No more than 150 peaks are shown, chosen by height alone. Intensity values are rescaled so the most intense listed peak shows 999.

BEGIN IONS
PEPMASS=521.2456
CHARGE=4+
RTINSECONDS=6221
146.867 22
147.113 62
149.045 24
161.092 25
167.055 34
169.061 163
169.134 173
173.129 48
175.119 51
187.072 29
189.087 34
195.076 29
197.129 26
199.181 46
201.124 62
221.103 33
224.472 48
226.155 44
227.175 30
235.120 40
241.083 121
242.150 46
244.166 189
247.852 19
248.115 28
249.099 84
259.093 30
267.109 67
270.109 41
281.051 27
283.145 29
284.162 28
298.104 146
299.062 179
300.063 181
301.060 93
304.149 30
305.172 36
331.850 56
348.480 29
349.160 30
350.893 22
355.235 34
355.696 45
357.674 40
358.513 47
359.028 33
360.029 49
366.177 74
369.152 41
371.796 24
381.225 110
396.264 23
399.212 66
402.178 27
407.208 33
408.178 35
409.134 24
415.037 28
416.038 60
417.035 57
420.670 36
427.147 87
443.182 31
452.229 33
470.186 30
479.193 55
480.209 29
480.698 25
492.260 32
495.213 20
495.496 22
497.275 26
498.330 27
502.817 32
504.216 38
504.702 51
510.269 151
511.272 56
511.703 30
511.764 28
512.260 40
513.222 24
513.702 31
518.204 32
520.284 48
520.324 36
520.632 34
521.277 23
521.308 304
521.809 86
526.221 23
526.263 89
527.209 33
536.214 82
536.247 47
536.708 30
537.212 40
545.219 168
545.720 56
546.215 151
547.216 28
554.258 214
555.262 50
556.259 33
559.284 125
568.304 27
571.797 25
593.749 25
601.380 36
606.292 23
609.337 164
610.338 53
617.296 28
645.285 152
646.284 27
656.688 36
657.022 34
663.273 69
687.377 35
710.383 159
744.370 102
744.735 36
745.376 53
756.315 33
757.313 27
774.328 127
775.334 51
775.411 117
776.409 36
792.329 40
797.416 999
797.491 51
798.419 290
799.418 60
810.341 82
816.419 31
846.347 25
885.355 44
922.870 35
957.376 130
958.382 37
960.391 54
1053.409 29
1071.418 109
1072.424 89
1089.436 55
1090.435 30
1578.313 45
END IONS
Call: EGEEVHFM[Oxidation]NPVSTVEHPK (confidence 99%)
Modifications: oxidation on M8 | Molecular formula: C90H136N24O31S | Theoretical neutral mass: 2080.9524 Da | Bonds covered: 10 of 17 | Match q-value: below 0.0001 | Protein match: Dynein heavy chain, cytoplasmic (Dhc64C, P37276) | Taxon: Drosophila melanogaster | Measured neutral mass: 2080.953 Da
Labelled peaks:
y7	797.416
y7 13C	798.419
y2	244.166
PV-CO internal	169.134
b9++	545.219
y5	609.337
b2-H2O	169.061
y6	710.383
y4	510.269
HFM[Oxidation]N internal	546.215
b3-H2O	298.104
b8-H2O	957.376
EE-H2O internal	241.083
y3	381.225
b9-H2O	1071.418
b9-H2O 13C	1072.424
b4-H2O	427.147
EH-H2O internal	249.099
b9-H2O++	536.214
b7-H2O	810.341
EVH internal	366.177
b6-H2O	663.273
EH internal	267.109
y7++	399.212
y1	147.113
TV internal	201.124
y7 13C2	799.418
y9+++	331.850
b9++ 13C	545.720
y4 13C	511.272
b8-H2O++	479.193
b9	1089.436
y5 13C	610.338
TV-CO internal	173.129
y6++	355.696
y2-H2O	226.155
b9-NH3++ 13C	537.212
HP internal	235.120
b8-H2O 13C	958.382
y5++	305.172
ST internal	189.087
y4-H2O	492.260
b9-NH3++	536.708
EE internal	259.093
b9 13C	1090.435
b2	187.072
PVS internal	284.162
HFM[Oxidation]N internal 13C	547.216
PV internal	197.129
y9++	497.275
ST-CO internal	161.092
b10++	593.749

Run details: The sample analysed here came from Drosophila melanogaster. Peptides were produced with trypsin as the protease. The instrument was Q Exactive Plus, and the fragmentation method was HCD.